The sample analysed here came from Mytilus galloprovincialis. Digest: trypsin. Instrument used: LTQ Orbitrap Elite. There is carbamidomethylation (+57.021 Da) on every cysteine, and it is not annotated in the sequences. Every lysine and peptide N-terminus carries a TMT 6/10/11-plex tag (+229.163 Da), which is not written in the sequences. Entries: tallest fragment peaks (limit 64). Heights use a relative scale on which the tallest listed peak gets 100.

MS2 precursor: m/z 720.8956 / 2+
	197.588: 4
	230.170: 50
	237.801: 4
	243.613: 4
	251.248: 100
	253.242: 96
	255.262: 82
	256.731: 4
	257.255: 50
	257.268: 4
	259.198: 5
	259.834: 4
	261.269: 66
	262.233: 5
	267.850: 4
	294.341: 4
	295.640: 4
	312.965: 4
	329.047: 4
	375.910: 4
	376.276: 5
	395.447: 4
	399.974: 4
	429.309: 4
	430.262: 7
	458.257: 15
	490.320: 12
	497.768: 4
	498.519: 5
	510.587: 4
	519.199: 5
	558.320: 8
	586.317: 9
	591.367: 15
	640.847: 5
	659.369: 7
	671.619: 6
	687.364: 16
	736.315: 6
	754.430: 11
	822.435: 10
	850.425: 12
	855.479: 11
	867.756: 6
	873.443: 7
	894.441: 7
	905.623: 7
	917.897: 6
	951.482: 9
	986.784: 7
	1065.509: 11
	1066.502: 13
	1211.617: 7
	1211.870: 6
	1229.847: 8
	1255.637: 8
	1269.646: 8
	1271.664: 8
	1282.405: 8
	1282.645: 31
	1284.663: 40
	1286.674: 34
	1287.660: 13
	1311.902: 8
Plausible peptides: {"GGNQTYTNK": "good"}
Precursor error: -0.5 ppm
Intensity explained: 23%
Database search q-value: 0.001
Order taken from the database: G1-N3
Marked peaks: 376.28 is y1, 490.32 is y2, 591.37 is y3, 754.43 is y4, 855.48 is y5, 458.26 is b3, 586.32 is b4, 687.36 is b5, 850.43 is b6, 951.48 is b7, 1065.51 is b8, 259.20 is a1, 430.26 is a3, 558.32 is a4, 659.37 is a5, 822.44 is a6, 230.17 is cleaved tag